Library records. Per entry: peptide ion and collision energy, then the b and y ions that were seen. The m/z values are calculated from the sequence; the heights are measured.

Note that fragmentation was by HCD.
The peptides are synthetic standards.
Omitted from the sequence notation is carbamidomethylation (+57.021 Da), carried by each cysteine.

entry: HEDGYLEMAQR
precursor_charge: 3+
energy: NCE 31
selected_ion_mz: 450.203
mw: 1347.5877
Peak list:
[602.221, 100] b5,[505.255, 96] y4,[634.298, 79] y5,[374.215, 66] y3,[715.305, 35] b6,[175.119, 31] y1
[439.157, 27] b4,[303.178, 19] y2,[267.109, 18] b2,[844.347, 17] b7,[747.382, 7] y6,[382.136, 6] b3
[253.131, 5] y4++,[187.611, 3] y3++,[358.156, 2] b6++,[975.388, 1] b8

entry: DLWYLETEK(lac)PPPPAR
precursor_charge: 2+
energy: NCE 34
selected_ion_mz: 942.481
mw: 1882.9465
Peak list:
[634.367, 100] y6,[1193.616, 30] y10,[415.198, 29] b3,[1064.573, 27] y9,[834.483, 24] y7,[1306.700, 19] y11
[537.314, 15] y5,[578.261, 13] b4,[1469.763, 13] y12,[963.526, 12] y8,[175.119, 11] y1,[440.262, 10] y4
[229.118, 7] b2,[691.345, 5] b5,[343.209, 4] y3,[820.388, 3] b6,[921.435, 2] b7,[246.156, 1] y2

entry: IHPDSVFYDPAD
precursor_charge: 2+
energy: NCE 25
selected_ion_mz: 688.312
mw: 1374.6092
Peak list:
[302.135, 100] y3,[1074.489, 71] b9,[586.275, 24] b10++,[417.162, 22] y4,[959.462, 18] b8,[796.399, 15] b7
[537.748, 13] b9++,[649.330, 10] b6,[251.150, 8] b2,[621.793, 4] b11++,[580.225, 3] y5,[727.293, 3] y6
[205.082, 2] y2,[1125.474, 2] y10,[480.235, 1] b8++,[550.262, 1] b5

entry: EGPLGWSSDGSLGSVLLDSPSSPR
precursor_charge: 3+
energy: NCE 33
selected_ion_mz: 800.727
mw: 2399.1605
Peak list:
[745.348, 100] y7,[630.321, 89] y6,[858.432, 83] y8,[971.516, 64] y9,[175.119, 54] y1,[543.289, 46] y5
[640.309, 22] b6,[1073.453, 15] b11,[727.341, 15] b7,[272.172, 12] y2,[1214.638, 12] y12,[1330.591, 12] b14
[284.124, 10] b3,[454.230, 9] b5,[187.071, 8] b2,[1070.584, 7] y10,[397.208, 6] b4

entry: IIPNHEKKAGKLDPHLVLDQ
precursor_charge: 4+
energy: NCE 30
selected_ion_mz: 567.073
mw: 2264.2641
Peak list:
[147.076, 100] y1,[680.373, 98] y18+++,[227.175, 94] b2,[262.103, 63] y2,[722.917, 33] b13++,[707.072, 27] b19+++
[821.452, 21] y7,[375.187, 19] y3,[631.035, 17] b17+++,[598.012, 16] b16+++,[474.256, 13] y4,[914.507, 6] y16++
[717.409, 5] y13++,[724.399, 5] y6,[839.973, 5] b15++,[587.340, 3] y5,[718.067, 3] y19+++,[781.457, 3] y14++
[832.468, 3] b7,[845.978, 3] y15++,[936.479, 3] y8,[946.049, 3] b17++,[1049.563, 2] y9

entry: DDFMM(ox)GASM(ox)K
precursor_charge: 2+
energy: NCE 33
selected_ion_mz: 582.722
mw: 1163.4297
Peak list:
[147.113, 100] y1,[656.274, 67] y6,[509.239, 59] y5,[787.315, 54] y7,[231.061, 49] b2,[378.130, 46] b3
[381.180, 40] y3,[294.148, 21] y2,[452.217, 11] y4,[394.161, 10] y7++

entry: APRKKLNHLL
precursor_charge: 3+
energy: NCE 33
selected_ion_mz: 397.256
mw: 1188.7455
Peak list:
[473.291, 100] b8++,[529.833, 13] b9++,[132.102, 11] y1,[245.186, 7] y2,[559.861, 7] y9++,[808.515, 7] b7
[453.293, 6] b4,[382.245, 5] y3,[291.198, 4] b5++,[581.388, 4] b5,[325.198, 3] b3,[347.740, 2] b6++
[404.761, 2] b7++,[496.288, 2] y4,[609.372, 2] y5,[694.472, 2] b6,[737.467, 2] y6

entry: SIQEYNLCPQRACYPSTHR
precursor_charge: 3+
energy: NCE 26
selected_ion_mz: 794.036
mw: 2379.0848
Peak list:
[1026.462, 100] y16++,[961.941, 90] y15++,[1090.492, 86] y17++,[686.831, 70] y11++,[766.846, 66] y12++,[880.409, 65] y14++
[823.388, 31] y13++,[201.123, 22] b2,[329.182, 17] b3,[597.310, 14] y5,[458.225, 11] b4,[991.441, 8] y8
[848.415, 7] b7,[175.119, 6] y1,[574.275, 6] y9++,[760.374, 6] y6,[638.304, 5] y10++,[1008.445, 5] b8
[920.404, 3] y7

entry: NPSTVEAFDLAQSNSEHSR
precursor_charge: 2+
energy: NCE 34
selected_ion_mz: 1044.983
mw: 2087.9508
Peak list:
[1015.455, 100] y9,[1128.539, 87] y10,[1461.672, 82] y13,[1390.635, 76] y12,[1243.566, 70] y11,[1590.714, 69] y14
[212.103, 50] b2,[944.418, 49] y8,[816.359, 41] y7,[399.210, 33] y3,[1689.783, 31] y15,[1690.755, 28] b16
[175.119, 26] y1,[729.327, 19] y6,[400.183, 18] b4,[615.284, 15] y5,[262.151, 14] y2,[1877.862, 12] y17
[1790.830, 12] y16,[699.331, 10] b7,[299.135, 8] b3,[499.251, 8] b5